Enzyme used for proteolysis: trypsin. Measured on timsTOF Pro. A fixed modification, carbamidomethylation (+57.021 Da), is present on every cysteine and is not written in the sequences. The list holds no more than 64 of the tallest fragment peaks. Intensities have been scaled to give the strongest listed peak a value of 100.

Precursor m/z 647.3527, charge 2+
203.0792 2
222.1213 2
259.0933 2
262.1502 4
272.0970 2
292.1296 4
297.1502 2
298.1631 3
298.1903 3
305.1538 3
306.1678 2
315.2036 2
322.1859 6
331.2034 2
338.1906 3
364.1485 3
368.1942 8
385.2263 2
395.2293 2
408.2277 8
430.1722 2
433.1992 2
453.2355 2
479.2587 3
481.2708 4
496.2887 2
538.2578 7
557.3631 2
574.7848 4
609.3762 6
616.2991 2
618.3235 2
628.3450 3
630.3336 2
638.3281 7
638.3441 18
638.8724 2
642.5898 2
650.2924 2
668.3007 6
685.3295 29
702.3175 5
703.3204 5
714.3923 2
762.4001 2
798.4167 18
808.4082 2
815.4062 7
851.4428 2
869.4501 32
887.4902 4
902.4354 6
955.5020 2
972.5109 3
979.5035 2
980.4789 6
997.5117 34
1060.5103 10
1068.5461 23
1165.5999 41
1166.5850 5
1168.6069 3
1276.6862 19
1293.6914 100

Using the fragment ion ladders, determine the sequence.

Given a precursor m/z of 647.3527 and a charge of 2+, the neutral mass equals 1292.691 Da.

y series, read from the C-terminus, beginning at water plus a proton (19.018):
y2 322.1859: +303.1681 = maybe F + R; order not shown
y4 538.2578: +216.0719 = maybe D + T, or E + S; order not shown
y5 685.3295: +147.0717 = F
y6 798.4167: +113.0872 = L/I
y7 869.4501: +71.0334 = A
y8 997.5117: +128.0616 = Q
y9 1068.5461: +71.0344 = A
y10 1165.5999: +97.0538 = P
Final y -> MH+: 128.10 = K

b ladder, starting at 1.007 for a proton, read from the N-terminus:
b 496.2887: +495.2814 = unidentified residues
b 609.3762: +113.0875 = L/I
b 972.5109: +363.1347 = unidentified residues
Difference between MH+ less water and the last b ion: 303.18 = maybe F + R; order not shown

Partial sequence: KPAQALF<gap 216.0719><gap 303.1681>. Each L may be isoleucine.

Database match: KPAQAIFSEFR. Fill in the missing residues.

The gap of 216.0719 is SE, calculated 216.075.
The gap of 303.1681 is FR, calculated 303.170.
The whole peptide comes to 1292.688 Da, against 1292.691 measured.

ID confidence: 0.99
Peaks accounted for: 322.1859 (y2), 538.2578 (y4), 685.3295 (y5), 798.4167 (y6), 869.4501 (y7), 997.5117 (y8), 1068.5461 (y9), 1165.5999 (y10), 496.2887 (b5), 609.3762 (b6), 972.5109 (b9), 668.3007 (y5-NH3), 851.4428 (y7-H2O), 979.5035 (y8-H2O), 980.4789 (y8-NH3), 574.7848 (y10-NH3^2+), 408.2277 (b4-NH3), 479.2587 (b5-NH3), 955.5020 (b9-NH3), 638.3441 (prec-H2O^2+), 1293.6914 (prec), 364.1485 (int. FSE), 368.1942 (int. PAQA), 628.3450 (int. PAQAIF)